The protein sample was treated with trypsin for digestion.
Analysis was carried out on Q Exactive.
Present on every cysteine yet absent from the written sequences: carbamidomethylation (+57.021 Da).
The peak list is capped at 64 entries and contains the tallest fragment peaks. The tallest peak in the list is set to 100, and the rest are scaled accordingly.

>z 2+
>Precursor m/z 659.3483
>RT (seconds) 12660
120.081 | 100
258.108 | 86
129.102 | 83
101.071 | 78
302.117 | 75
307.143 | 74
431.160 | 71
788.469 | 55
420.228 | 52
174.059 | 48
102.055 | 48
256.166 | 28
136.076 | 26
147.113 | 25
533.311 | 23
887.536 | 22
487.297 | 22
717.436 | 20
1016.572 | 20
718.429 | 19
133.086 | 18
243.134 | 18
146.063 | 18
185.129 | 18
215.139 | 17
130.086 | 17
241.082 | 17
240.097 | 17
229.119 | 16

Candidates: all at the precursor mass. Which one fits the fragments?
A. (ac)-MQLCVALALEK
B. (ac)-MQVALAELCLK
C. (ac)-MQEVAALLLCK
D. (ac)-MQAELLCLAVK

C fits best. Matched b and y ions by option: 4 for A, 6 for B, 11 for C and 4 for D.

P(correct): 99%
Ion assignments: 147.11 y1, 307.14 y2, 420.23 y3, 533.31 y4, 717.44 y6, 788.47 y7, 887.54 y8, 1016.57 y9, 174.06 b1, 302.12 b2, 431.16 b3, 129.10 y1-H2O, 130.09 y1-NH3, 146.06 a1, 185.13 AL internal, 229.12 EV internal, 240.10 QE-H2O internal, 256.17 AAL internal, 258.11 QE internal, 101.07 Imm-Q, 102.06 Imm-E